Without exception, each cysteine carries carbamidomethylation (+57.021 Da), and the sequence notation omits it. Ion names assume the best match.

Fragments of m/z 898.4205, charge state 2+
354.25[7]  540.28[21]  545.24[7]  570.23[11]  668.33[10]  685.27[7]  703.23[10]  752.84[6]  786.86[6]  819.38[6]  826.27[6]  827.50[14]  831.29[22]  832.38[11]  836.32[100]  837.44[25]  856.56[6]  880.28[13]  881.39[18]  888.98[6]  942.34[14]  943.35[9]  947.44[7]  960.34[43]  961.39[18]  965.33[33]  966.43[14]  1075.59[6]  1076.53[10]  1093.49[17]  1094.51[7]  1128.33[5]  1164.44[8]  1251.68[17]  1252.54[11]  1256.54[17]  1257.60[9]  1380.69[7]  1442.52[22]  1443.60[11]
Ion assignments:
ion	m/z
y3	354.25
y4	540.28
b5	545.24
y6	668.33
b7-H2O	685.27
b7	703.23
y8-NH3	819.38
y15 2+	827.50
b8	831.29
b8 iso1	832.38
y8	836.32
y8 iso1	837.44
b9-H2O	942.34
y9-H2O	947.44
b9	960.34
b9 iso1	961.39
y9	965.33
y9 iso1	966.43
y10-H2O	1075.59
y10-NH3	1076.53
y10	1093.49
y10 iso1	1094.51
b11	1128.33
y11	1164.44
y12	1251.68
y12 iso1	1252.54
b13	1256.54
b13 iso1	1257.60
y13	1380.69
b14	1442.52
b14 iso1	1443.60
Call: AACLESAQEPAGAWSNK(+6.02)
Chance of being right: 99%
Modifications: a heavy SILAC label on K17
Molecular formula: C69[13C]6H116N22O27S
Calculated mass: 1794.8302 Da
Bonds covered: 10 of 16
Order not fixed by the main ion series: C3-L4, P10-A11, G12-A13, S15-K17

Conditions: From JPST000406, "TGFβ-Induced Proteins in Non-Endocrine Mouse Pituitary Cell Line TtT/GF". The analysed material came from Mus musculus. Sample conditions: strain: TtT/GF; material: cultured cells; silac mix: vehicle (light) and TGFβ (heavy); fraction: fraction 4. Proteolytic enzyme: trypsin. The mass spectrometer was LTQ Orbitrap. The fragment scans are low resolution (about ±0.5 m/z).